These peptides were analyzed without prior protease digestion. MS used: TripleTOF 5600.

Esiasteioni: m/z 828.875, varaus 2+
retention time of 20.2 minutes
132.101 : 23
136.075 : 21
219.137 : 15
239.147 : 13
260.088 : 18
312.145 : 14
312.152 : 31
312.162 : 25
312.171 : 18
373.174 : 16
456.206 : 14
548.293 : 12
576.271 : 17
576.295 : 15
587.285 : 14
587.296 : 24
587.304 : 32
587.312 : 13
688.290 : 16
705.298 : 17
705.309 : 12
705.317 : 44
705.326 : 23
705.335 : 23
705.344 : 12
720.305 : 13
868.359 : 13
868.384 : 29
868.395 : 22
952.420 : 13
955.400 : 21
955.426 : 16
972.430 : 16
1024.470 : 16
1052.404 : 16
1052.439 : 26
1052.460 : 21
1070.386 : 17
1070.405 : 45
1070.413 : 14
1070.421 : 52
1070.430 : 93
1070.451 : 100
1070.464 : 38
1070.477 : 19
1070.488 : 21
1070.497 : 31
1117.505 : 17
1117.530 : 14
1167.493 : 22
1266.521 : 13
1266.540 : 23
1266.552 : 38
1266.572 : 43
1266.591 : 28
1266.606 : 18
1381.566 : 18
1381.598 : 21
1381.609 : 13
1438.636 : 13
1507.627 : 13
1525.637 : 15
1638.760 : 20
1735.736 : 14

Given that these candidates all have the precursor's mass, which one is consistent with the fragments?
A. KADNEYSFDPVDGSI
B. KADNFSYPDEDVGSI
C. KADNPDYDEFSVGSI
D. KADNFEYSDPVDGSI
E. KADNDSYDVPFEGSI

D fits best.

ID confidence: secure, 99%
Assignments: y1+ (132.101), Y immonium (136.075), y2+ (219.137), int(DGS) (260.088), y4-H2O+ (373.174), int(PVDGS) (456.206), b5+ (576.271), y6+ (587.304), b6-NH3+ (688.290), b6+ (705.317), b7+ (868.384), y9+ (952.420), b8+ (955.426), b9-H2O+ (1052.439), b9+ (1070.451), b10+ (1167.493), b11+ (1266.572), b12+ (1381.598), b13+ (1438.636), b14-H2O+ (1507.627), b14+ (1525.637)